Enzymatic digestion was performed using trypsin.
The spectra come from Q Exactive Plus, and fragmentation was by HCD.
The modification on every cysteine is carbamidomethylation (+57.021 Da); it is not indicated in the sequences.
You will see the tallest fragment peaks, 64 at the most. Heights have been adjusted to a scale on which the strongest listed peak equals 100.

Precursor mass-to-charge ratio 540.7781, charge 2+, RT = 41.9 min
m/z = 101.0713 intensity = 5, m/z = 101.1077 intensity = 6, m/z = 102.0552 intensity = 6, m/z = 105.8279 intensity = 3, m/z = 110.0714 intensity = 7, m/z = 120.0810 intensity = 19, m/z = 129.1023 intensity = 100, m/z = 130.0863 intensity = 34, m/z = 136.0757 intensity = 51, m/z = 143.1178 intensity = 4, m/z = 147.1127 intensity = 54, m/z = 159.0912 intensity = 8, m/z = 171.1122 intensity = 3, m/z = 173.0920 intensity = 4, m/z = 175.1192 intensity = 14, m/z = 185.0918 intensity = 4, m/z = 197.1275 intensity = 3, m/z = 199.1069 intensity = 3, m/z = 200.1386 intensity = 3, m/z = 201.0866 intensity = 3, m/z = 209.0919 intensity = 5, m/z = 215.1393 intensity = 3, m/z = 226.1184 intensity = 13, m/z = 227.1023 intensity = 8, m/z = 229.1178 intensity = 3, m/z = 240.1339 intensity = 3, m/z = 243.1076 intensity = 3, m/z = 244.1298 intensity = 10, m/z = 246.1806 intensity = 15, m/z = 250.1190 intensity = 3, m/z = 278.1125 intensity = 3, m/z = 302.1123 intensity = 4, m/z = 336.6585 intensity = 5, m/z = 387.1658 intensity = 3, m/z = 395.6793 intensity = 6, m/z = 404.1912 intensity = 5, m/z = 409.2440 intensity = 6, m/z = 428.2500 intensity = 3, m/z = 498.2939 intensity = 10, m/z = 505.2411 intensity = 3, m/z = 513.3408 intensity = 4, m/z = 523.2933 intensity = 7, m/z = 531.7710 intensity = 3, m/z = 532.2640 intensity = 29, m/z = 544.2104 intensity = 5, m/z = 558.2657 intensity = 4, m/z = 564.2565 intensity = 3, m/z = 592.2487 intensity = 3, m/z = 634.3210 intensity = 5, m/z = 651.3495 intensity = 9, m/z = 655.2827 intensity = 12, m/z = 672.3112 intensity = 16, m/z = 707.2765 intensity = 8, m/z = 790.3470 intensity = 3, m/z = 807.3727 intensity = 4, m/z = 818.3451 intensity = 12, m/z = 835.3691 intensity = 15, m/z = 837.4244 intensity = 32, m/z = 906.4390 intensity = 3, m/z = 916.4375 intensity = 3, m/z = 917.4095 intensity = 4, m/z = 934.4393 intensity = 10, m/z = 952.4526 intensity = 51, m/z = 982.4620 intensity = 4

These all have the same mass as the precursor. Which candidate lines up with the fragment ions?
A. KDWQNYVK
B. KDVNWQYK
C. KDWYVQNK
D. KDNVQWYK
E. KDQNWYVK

A, namely KDWQNYVK.

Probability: 0.99
Matched peaks:
- 147.1127: y1
- 246.1806: y2
- 409.2440: y3
- 523.2933: y4
- 651.3495: y5
- 837.4244: y6
- 952.4526: y7
- 244.1298: b2
- 558.2657: b4
- 672.3112: b5
- 336.6585: b5^2
- 835.3691: b6
- 934.4393: b7
- 129.1023: y1-H2O
- 130.0863: y1-NH3
- 634.3210: y5-NH3
- 226.1184: b2-H2O
- 227.1023: b2-NH3
- 655.2827: b5-NH3
- 818.3451: b6-NH3
- 916.4375: b7-H2O
- 917.4095: b7-NH3
- 101.1077: a1
- 807.3727: a6
- 531.7710: p-H2O^2
- 532.2640: p-NH3^2
- 243.1076: internal QN
- 250.1190: internal NY-CO
- 278.1125: internal NY
- 302.1123: internal DW
- 505.2411: internal QNYV
- 544.2104: internal DWQN
- 592.2487: internal WQNY
- 101.0713: imm Q
- 136.0757: imm Y
- 159.0912: imm W